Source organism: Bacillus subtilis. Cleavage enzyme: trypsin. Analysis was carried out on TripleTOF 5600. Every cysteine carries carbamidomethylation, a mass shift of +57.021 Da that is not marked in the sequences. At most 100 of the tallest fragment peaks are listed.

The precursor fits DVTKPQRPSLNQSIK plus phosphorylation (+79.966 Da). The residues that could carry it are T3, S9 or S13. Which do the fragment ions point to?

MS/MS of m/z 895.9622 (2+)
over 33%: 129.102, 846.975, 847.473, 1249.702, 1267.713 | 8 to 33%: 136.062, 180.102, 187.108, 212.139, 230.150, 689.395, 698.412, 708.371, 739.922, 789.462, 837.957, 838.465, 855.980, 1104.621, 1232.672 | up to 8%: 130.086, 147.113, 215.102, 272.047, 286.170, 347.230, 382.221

The site that agrees with y12²⁺ at 698.412 and y11 at 1267.713 is T3 and not S9. It is T3, and not S13, that fits y3 at 347.230, y12²⁺ at 698.412 and y11 at 1267.713. T3 bears the modification, and the peptide is DVT[Phospho]KPQRPSLNQSIK.

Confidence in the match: 0.90
Competing matches: DVTKPQRPS[Phospho]LNQSIK 0.05
Fragment ions (first sequence): y1-H2O at 129.102, y1-NH3 at 130.086, y1 at 147.113, a2 at 187.108, b2 at 215.102, y3 at 347.230, internal-PQR at 382.221, y12-H2O²⁺ at 689.395, y12²⁺ at 698.412, y13-H3PO4²⁺ at 739.922, y7 at 789.462, precursor-H3PO4²⁺ at 846.975, precursor-H3PO4²⁺ isotope at 847.473, b10-H3PO4 at 1104.621, y11-H2O at 1249.702, y11 at 1267.713